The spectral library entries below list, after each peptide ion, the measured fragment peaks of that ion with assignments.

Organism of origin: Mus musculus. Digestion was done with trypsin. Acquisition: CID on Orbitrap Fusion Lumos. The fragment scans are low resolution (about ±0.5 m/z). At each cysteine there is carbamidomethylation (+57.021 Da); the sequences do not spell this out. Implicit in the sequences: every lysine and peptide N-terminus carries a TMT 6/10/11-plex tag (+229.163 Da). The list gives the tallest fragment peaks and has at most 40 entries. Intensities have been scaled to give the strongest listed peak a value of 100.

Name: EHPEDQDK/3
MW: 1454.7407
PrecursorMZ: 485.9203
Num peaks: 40
199.04 10
227.10 15
230.17 10
301.63 6
342.13 13
347.74 20
359.19 17 b1
361.74 60 b4++
376.30 36 y1
410.58 9
419.32 54 b5++
424.03 5
427.97 10
452.14 7
453.76 15
462.99 5
465.20 5
468.21 27 a2
469.24 6
470.03 19
471.99 34 y6-H2O++
472.78 10
474.01 10
476.53 12
477.21 8
480.03 21 p-H2O+++
480.75 16 y6++
491.29 11 y2
496.29 100 b2
497.30 15 b2 iso1
540.71 14 b7++
585.30 8
602.35 8 y3-NH3
619.39 28 y3
620.31 9 y3 iso1
642.32 6
650.93 6
734.46 62 y4
735.41 10 y4 iso1
863.45 5 y5
Reliability: confident